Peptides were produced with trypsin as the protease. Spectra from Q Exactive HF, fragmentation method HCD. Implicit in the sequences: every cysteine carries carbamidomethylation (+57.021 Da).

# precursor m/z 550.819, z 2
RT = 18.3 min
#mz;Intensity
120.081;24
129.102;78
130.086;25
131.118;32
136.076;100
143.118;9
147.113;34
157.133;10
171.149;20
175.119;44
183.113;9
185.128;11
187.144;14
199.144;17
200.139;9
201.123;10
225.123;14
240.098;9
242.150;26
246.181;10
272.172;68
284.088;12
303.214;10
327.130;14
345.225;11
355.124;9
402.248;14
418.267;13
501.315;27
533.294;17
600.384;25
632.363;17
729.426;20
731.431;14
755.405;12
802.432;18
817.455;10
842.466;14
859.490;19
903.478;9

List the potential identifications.
IQQVVDTAVK, 99%

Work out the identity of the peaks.
  129.102 y1-H2O+
  130.086 y1-NH3+
  147.113 y1+
  225.123 b2-NH3+
  242.150 b2+
  246.181 y2+
  418.267 y4+
  533.294 y5+
  632.363 y6+
  731.431 y7+
  842.466 y8-NH3+
  859.490 y8+

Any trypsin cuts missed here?
No.

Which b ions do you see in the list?
b2.